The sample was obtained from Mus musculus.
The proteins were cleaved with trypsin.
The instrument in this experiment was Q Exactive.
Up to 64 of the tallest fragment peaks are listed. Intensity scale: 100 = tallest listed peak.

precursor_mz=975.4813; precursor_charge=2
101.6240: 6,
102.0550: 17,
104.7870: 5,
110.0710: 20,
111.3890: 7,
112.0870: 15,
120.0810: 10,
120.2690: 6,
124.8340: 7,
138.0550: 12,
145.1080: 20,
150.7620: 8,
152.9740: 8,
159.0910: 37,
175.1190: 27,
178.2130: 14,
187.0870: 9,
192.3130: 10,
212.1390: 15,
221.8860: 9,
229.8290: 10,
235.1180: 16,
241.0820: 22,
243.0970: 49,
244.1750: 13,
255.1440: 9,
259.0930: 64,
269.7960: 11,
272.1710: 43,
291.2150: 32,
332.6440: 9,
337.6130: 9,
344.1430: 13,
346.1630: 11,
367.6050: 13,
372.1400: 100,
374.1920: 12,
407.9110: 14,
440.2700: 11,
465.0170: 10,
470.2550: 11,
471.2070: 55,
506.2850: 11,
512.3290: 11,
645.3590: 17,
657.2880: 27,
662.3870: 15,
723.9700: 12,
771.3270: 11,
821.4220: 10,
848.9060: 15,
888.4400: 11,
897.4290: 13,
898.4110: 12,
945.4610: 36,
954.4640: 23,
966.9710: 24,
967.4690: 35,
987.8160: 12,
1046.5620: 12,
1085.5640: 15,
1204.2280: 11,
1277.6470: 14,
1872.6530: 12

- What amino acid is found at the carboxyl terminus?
  The residue is arginine (R).

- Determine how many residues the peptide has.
  Number of residues: 15.

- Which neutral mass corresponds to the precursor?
  1948.948 Da; that is (m/z − 1.00728) times 2.

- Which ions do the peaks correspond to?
  175.1190 (y(1) +R), 272.1710 (y(2) +P), 662.3870 (y(5) +PHR), 243.0970 (b(2) +(+42.01)-AE), 372.1400 (b(3) +E), 471.2070 (b(4) +V), 657.2880 (b(5) +W), 255.1440 (y(2)-17), 645.3590 (y(5)-17), 344.1430 (a(3)), 966.9710 (p-17^2+), 102.0550 (immonium E), 110.0710 (immonium H), 112.0870 (immonium R-17), 159.0910 (immonium W), 967.4690 (p-17^2+ M+1)

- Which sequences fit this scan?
  1) (+42.01)-AEEVWMGTWRPHRPR (confidence 99%)

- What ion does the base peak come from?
  The identity of the m/z 372.1400 peak is b(3): the first 3 residues (AEE), charge 1+.